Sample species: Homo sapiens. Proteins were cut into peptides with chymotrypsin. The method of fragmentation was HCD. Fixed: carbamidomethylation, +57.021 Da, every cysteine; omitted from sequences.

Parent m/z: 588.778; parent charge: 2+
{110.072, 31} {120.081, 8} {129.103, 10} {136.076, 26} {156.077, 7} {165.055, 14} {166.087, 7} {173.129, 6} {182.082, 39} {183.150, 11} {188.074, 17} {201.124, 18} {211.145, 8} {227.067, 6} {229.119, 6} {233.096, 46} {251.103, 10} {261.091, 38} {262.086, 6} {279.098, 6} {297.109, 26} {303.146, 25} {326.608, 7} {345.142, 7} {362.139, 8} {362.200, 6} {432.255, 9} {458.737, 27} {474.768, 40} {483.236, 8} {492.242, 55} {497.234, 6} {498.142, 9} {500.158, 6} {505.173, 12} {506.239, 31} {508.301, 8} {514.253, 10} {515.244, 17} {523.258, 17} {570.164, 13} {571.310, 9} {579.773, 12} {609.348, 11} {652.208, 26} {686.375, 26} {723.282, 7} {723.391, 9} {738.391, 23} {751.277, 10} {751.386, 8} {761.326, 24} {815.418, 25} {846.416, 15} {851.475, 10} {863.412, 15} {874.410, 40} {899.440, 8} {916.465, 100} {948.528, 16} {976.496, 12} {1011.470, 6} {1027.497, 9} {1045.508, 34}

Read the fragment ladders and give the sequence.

Precursor neutral mass is 1175.541 Da (m/z 588.778, charge state 2+).

We read the y series from the C-terminus, starting from water plus a proton (19.018):
y1 166.087: +147.069 = F
y2 303.146: +137.059 = H
y? 686.375: +383.229 = a gap of unknown composition
y? 815.418: +129.043 = E
y? 916.465: +101.047 = T
y? 1045.508: +129.043 = E
From the last y ion to the intact peptide (MH+): 131.04 = M

Here is the b series, read from the N-terminus and starting from a proton (1.007):
b2 261.091: +260.084 = maybe E + M; order not shown
b3 362.139: +101.048 = T
b? 761.326: +399.187 = a gap of unknown composition
b? 874.410: +113.084 = L/I
b? 1011.470: +137.060 = H
Whole peptide (MH+, less water) minus the last b ion: 147.07 = F

The complement of y 686.375 lies 270.14 from b 761.326: maybe N + R; order not shown

From these steps alone: METE[270.14 Da]LHF. I and L are not distinguished.

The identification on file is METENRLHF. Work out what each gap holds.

NR accounts for the 270.14 gap (calc. 270.144).
Its calculated mass is 1175.539 Da, and the precursor gives 1175.541.

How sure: firm
Interpreted peaks: 110.072 = Imm-H, 120.081 = Imm-F, 166.087 = y1, 233.096 = a2, 261.091 = b2, 303.146 = y2, 345.142 = int(TEN), 362.139 = b3, 458.737 = y7++, 497.234 = b8-H2O++, 506.239 = b8++, 514.253 = y8-H2O++, 523.258 = y8++, 579.773 = precursor-H2O++, 686.375 = y5, 761.326 = b6, 815.418 = y6, 846.416 = a7, 874.410 = b7, 899.440 = y7-NH3, 916.465 = y7, 1011.470 = b8, 1027.497 = y8-H2O, 1045.508 = y8